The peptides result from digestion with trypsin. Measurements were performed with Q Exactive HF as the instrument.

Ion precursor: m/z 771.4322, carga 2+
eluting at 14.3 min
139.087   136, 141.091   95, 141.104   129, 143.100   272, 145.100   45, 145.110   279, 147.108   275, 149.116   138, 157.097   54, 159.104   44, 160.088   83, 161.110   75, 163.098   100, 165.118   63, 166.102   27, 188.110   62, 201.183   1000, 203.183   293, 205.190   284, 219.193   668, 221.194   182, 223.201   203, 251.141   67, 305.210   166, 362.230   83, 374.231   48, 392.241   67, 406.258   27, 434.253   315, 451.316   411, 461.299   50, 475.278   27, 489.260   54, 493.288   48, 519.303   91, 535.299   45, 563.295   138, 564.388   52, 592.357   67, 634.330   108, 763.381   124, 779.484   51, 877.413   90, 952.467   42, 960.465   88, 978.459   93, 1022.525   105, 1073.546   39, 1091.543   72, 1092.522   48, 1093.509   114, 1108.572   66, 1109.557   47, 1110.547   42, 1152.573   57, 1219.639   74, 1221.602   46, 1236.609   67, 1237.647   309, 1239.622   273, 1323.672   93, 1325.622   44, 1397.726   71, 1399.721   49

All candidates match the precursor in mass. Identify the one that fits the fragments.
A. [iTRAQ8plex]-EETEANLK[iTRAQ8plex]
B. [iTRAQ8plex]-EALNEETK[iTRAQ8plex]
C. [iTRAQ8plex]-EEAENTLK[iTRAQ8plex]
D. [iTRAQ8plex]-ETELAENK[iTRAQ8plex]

C. How many b and y ions match? 5 for A, 4 for B, 9 for C and 4 for D.

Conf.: very strong
Marked peaks:
m/z 451.32: y1
m/z 779.48: y4
m/z 434.25: b1
m/z 563.30: b2
m/z 634.33: b3
m/z 763.38: b4
m/z 877.41: b5
m/z 978.46: b6
m/z 1091.54: b7
m/z 1073.55: b7-H2O
m/z 406.26: a1
m/z 535.30: a2
m/z 305.21: cleaved tag